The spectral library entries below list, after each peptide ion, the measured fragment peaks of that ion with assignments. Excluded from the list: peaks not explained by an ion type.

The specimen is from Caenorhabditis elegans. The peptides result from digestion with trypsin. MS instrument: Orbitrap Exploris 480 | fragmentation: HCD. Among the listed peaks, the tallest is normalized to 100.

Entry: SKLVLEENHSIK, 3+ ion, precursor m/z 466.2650
129.101 100 y_1-H2O
130.086 8 y_1-NH3
147.112 11 y_1
185.164 37 int(LV-CO)
198.123 6 b_2-H2O
199.107 3 b_2-NH3
213.159 20 int(LV)
215.137 3 int(LE-CO)
216.133 21 b_2
242.647 2 y_4++
243.132 3 int(LE)
260.195 2 y_2
299.667 2 y_5++
311.206 8 b_3-H2O
326.242 2 int(LVL)
329.217 8 b_3
347.226 4 y_3
355.183 2 y_6-H2O++
364.189 1 y_6++
419.704 3 y_7-H2O++
428.284 5 b_4
428.710 3 y_7++
460.257 1 precursor-H2O+++
460.588 2 precursor-NH3+++
460.921 3 precursor-NH3+++ isotope
476.743 3 y_8-NH3++
484.286 3 y_4
485.249 17 y_8++
525.781 2 b_9++
526.275 2 y_9-NH3++
534.785 14 y_9++
541.363 3 b_5
560.289 3 b_10-H2O++
569.293 2 b_10++
581.298 1 y_5-NH3
582.816 1 y_10-NH3++
591.326 13 y_10++
598.328 5 y_5
709.360 1 y_6-H2O
727.366 10 y_6
838.397 4 y_7-H2O
856.410 21 y_7
951.488 2 y_8-H2O
952.471 3 y_8-NH3
969.495 27 y_8
1068.563 2 y_9
Confidence in the match: 99%

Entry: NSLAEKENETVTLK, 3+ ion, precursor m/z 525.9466
129.101 71 y_1-H2O
130.086 19 y_1-NH3
147.112 40 y_1
174.087 53 a_2
202.081 40 b_2
260.195 12 y_2
297.154 12 b_3-H2O
315.166 14 b_3
361.243 31 y_3
458.222 9 int(AEKE)
561.355 23 y_5
586.804 16 y_10-H2O++
595.813 21 y_10++
622.327 10 y_11-H2O++
622.825 21 y_11-NH3++
631.331 100 y_11++
687.876 34 y_12++
731.394 16 y_13++
804.443 33 y_7
916.472 10 y_8-NH3
933.490 23 y_8
Confidence in the match: 99%

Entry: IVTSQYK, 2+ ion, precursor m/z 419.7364
129.102 9 y_1-H2O
130.085 4 y_1-NH3
136.075 6 immonium Y
147.112 7 y_1
173.128 2 int(VT-CO)
185.164 87 a_2
201.123 3 int(VT)
213.159 21 b_2
216.097 3 int(SQ)
292.166 2 y_2-H2O
299.133 4 int(TSQ-H2O)
310.175 20 y_2
317.144 8 int(TSQ)
438.230 7 y_3
480.205 5 int(TSQY)
525.265 12 y_4
626.312 100 y_5
707.366 8 y_6-H2O
725.379 37 y_6
Confidence in the match: 99%

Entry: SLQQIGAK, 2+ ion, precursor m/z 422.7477
129.066 2 int(GA)
129.102 21 y_1-H2O
130.086 7 y_1-NH3
147.112 15 y_1
173.127 100 a_2
201.122 13 b_2
218.149 4 y_2
242.149 3 int(LQ)
257.123 4 int(QQ)
258.144 1 y_3-NH3
275.170 15 y_3
322.690 2 y_6++
329.182 2 b_3
370.208 3 int(LQQ)
388.253 12 y_4
499.285 6 y_5-NH3
516.312 9 y_5
609.331 2 b_6-H2O
627.344 30 b_6
644.369 32 y_6
Confidence in the match: 99%

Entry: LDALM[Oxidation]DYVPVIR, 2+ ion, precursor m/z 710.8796
175.118 37 y_1
229.116 61 b_2
300.154 84 b_3
484.322 88 y_4
861.485 100 y_7
1008.521 55 y_8
Confidence in the match: 99%

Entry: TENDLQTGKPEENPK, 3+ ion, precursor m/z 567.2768
129.102 20 y_1-H2O
203.101 100 a_2
226.154 6 y_2-H2O
230.076 17 int(ND)
231.096 50 b_2
244.164 21 y_2
343.160 12 int(NDL)
357.177 7 y_6++
358.210 7 y_3
470.183 11 int(PEEN)
487.247 9 y_4
500.257 14 y_9++
555.272 11 y_10-H2O++
555.777 15 y_10-NH3++
564.287 19 y_10++
620.827 22 y_11++
678.344 15 y_12++
678.841 17 y_12++ isotope
713.342 60 y_6
726.853 14 y_13-NH3++
735.361 53 y_13++
735.862 58 y_13++ isotope
790.874 7 y_14-H2O++
791.373 10 y_14-NH3++
799.889 7 y_14++
800.392 9 y_14++ isotope
898.462 17 y_8
999.497 31 y_9
1127.566 9 y_10
Confidence in the match: 99%